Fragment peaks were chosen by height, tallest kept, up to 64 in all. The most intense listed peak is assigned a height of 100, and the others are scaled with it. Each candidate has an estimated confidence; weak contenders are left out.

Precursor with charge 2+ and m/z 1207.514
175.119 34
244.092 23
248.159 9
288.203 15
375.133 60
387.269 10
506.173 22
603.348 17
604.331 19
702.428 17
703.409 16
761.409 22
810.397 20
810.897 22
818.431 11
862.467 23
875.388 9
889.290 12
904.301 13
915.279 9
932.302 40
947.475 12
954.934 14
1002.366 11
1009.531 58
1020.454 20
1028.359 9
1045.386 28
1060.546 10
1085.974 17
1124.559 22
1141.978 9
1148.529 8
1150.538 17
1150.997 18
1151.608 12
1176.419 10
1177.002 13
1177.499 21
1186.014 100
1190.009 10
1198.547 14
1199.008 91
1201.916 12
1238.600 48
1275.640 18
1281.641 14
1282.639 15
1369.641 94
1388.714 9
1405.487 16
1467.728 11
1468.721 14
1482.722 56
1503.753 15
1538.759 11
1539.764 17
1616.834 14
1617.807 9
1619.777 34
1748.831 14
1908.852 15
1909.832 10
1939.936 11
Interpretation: [+43.0058]-AEMMC[+57.0215]EHLMNDFTGTSEVLR
Conf.: 85%
Not ruled out: nothing close
Mods: carbamylation on the N-terminus and carbamidomethylation on C5
Calculated monoisotopic mass: 2413.0171 Da
Backbone bonds with an ion: 16 of 19
Precursor neutral mass: 2413.013 Da
Stretches of unproven order: A1-E2, G14-T15, S16-E17
Annotated peaks: 175.119 [y1] | 244.092 [b2] | 288.203 [y2] | 375.133 [b3] | 387.269 [y3] | 506.173 [b4] | 603.348 [y5] | 761.409 [y7] | 810.397 [y14²⁺] | 810.897 [y14²⁺+i] | 862.467 [y8] | 932.302 [b7] | 954.934 [y16²⁺] | 1009.531 [y9] | 1020.454 [y17²⁺] | 1045.386 [b8] | 1085.974 [y18²⁺] | 1124.559 [y10] | 1141.978 [y19-NH3²⁺] | 1176.419 [b9] | 1199.008 [precursor-NH3²⁺] | 1238.600 [y11] | 1369.641 [y12] | 1405.487 [b11] | 1482.722 [y13] | 1619.777 [y14] | 1748.831 [y15] | 1908.852 [y16]

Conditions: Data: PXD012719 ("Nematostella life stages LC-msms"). Organism of origin: Nematostella vectensis. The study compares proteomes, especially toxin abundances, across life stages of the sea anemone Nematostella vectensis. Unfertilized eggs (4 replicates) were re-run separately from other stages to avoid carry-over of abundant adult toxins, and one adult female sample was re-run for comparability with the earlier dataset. Proteolysis: trypsin. How were the spectra acquired? On Q Exactive, using HCD.